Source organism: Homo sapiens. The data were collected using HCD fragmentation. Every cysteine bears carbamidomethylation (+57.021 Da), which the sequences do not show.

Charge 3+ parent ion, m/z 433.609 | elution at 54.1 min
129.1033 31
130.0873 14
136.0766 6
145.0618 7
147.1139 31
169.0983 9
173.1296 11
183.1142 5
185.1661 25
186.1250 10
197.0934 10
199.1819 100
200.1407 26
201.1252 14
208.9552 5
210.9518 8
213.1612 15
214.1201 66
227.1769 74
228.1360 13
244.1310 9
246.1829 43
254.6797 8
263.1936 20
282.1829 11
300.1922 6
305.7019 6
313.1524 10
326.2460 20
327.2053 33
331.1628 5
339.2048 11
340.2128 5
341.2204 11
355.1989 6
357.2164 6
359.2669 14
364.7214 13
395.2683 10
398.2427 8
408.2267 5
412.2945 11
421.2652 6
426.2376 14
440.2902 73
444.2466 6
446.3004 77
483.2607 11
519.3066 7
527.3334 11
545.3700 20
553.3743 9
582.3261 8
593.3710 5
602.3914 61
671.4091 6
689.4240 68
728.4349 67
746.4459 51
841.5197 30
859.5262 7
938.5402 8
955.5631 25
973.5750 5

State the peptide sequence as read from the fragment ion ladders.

Converting the precursor at m/z 433.609 (3+) to neutral mass gives 1297.805 Da.

Starting from water plus a proton (19.018), the y series reads from the C-terminus:
y1 147.1139: +128.0961 = K
y2 246.1829: +99.0690 = V
y3 359.2669: +113.0840 = L/I
y4 446.3004: +87.0335 = S
y5 545.3700: +99.0696 = V
y6 602.3914: +57.0214 = G
y7 689.4240: +87.0326 = S
y8 746.4459: +57.0219 = G
y9 859.5262: +113.0803 = L/I
y10 973.5750: +114.0488 = N
Spacing between the final y ion and MH+: 325.24 = a gap of unknown composition

The b series goes from the N-terminus, and its starting value is a proton (1.007):
b2 227.1769: +226.1696 = perhaps L/I + L/I
b3 326.2460: +99.0691 = V
b4 440.2902: +114.0442 = N
b5 553.3743: +113.0841 = L/I

Result: (226.1696 Da)VNLGSGVSLVK, incomplete where a mass is shown. Each L may be isoleucine.

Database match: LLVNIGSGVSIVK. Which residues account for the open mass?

LL accounts for the 226.1696 gap (calc. 226.168).
The whole peptide comes to 1297.797 Da, against 1297.805 measured.

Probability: 0.99
Interpreted peaks:
- 147.1139: y1
- 246.1829: y2
- 359.2669: y3
- 446.3004: y4
- 545.3700: y5
- 602.3914: y6
- 689.4240: y7
- 746.4459: y8
- 859.5262: y9
- 973.5750: y10
- 593.3710: y12++
- 227.1769: b2
- 326.2460: b3
- 440.2902: b4
- 553.3743: b5
- 129.1033: y1-H2O
- 130.0873: y1-NH3
- 671.4091: y7-H2O
- 728.4349: y8-H2O
- 364.7214: y8-H2O++
- 841.5197: y9-H2O
- 421.2652: y9-H2O++
- 955.5631: y10-H2O
- 199.1819: a2
- 412.2945: a4
- 145.0618: internal GS
- 173.1296: internal SI-CO
- 183.1142: internal SI-H2O
- 185.1661: internal LV-CO
- 186.1250: internal VN-CO
- 200.1407: internal NI-CO
- 201.1252: internal SI
- 213.1612: internal LV
- 214.1201: internal VN
- 228.1360: internal NI
- 244.1310: internal SGV
- 282.1829: internal VSI-H2O
- 300.1922: internal VSI
- 327.2053: internal LVN
- 331.1628: internal SGVS
- 357.2164: internal GVSI